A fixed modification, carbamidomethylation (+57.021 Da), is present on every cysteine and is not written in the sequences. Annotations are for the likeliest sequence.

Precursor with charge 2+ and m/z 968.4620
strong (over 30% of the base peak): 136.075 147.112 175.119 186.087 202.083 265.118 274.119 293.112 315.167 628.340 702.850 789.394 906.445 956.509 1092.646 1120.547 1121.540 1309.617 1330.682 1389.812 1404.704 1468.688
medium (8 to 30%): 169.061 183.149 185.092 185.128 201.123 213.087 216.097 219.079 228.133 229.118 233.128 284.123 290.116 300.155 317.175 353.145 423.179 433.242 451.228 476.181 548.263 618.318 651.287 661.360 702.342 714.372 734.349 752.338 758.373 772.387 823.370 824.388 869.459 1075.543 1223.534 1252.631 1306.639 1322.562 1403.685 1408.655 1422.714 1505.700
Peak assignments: 186.09 [b(2)]; 1120.55 [y(10)]; 147.11 [y(1)]; 651.29 [y(5)]; 752.34 [y(6)]; 823.37 [y(7)]; 169.06 [b(2)-NH3]; 1408.66 [y(13)-NH3]
Candidate sequences: {"GQLPDASFPSLATGTCWK": "fairly confident, 90%"}
Chemical formula: C86H130N22O27S | Precursor error: -5.3 ppm | Bonds covered: 6 of 17 | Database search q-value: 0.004 | From protein: Vacuolar protein sorting-associated, putative (C4QPU2) | Location: 502-519 | Species: Schistosoma mansoni

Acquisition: Organism: Schistosoma mansoni. The sample: material: male posterior third (back end); time: adult, 45 days after mouse infection; sex: male. Proteolysis: trypsin.